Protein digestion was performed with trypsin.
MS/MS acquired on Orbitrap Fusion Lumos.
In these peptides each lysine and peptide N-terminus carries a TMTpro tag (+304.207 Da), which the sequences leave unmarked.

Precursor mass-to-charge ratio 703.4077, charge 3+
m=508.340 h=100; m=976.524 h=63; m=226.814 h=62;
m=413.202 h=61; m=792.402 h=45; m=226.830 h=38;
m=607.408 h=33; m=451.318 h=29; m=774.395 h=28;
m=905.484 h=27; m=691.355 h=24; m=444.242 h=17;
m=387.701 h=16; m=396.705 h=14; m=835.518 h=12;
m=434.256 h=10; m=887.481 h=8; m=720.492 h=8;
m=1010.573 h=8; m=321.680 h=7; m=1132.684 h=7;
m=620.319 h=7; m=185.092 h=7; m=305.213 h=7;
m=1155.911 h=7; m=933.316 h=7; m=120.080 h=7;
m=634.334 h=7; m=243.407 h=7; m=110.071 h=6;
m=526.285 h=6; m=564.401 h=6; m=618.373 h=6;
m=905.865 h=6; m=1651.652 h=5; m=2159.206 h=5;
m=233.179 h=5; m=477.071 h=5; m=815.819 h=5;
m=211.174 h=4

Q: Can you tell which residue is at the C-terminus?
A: K = lysine.

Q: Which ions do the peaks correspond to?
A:
mz,ion
185.092,int. PS
305.213,tag ion
413.202,int. PSLD
434.256,b1
451.318,y1
508.340,y2
526.285,int. PSLDL
607.408,y3
620.319,b3
691.355,b4
720.492,y4
774.395,b5-18
792.402,b5
835.518,y5
887.481,b6-18
905.484,b6
976.524,b7
1132.684,y8

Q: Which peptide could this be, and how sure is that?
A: EGEATLAPSLDLVGK
Reliability: confident

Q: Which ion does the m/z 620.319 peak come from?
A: The ion observed at m/z 620.319 is b3. It represents the first 3 residues (EGE), charge 1+.

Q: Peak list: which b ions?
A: b1, b3, b4, b5, b6 and b7.

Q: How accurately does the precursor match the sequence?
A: The calculated m/z comes out at 703.4080, for an error of -0.4 ppm.

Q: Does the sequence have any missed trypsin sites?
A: No, none.